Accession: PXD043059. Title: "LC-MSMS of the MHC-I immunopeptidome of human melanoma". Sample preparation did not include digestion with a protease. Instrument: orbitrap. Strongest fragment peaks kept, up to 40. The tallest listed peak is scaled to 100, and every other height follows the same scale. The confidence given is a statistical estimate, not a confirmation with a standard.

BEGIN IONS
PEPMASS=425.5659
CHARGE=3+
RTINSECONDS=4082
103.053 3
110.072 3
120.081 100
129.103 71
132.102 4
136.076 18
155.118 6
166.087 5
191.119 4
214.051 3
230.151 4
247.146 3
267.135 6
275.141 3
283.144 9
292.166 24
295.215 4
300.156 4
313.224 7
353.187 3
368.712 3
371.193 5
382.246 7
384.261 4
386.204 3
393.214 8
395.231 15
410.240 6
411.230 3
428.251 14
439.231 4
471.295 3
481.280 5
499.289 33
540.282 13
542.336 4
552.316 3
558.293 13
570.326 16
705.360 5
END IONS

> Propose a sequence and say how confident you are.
{"KALDAAFYKTF": "secure"}

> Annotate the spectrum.
* 120.081 = imm F
* 136.076 = imm Y
* 166.087 = y1
* 230.151 = internal KT
* 267.135 = y2
* 292.166 = internal YK
* 295.215 = b3-H2O
* 300.156 = internal ALD
* 313.224 = b3
* 353.187 = y5++
* 371.193 = internal ALDA
* 393.214 = internal YKT
* 395.231 = y3
* 410.240 = b4-H2O
* 411.230 = b4-NH3
* 428.251 = b4
* 471.295 = a5
* 481.280 = b5-H2O
* 499.289 = b5
* 540.282 = y4-H2O
* 552.316 = b6-H2O
* 558.293 = y4
* 570.326 = b6
* 705.360 = y5

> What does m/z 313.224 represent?
m/z 313.224 = b3; the first 3 residues (KAL), charge 1+.

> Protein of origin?
RNA-binding protein RO60 (RO60, P10155), residues 351 to 361.

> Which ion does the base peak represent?
The signal at m/z 120.081 is annotated imm F: the immonium ion of phenylalanine.

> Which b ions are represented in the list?
b3, b4, b5 and b6.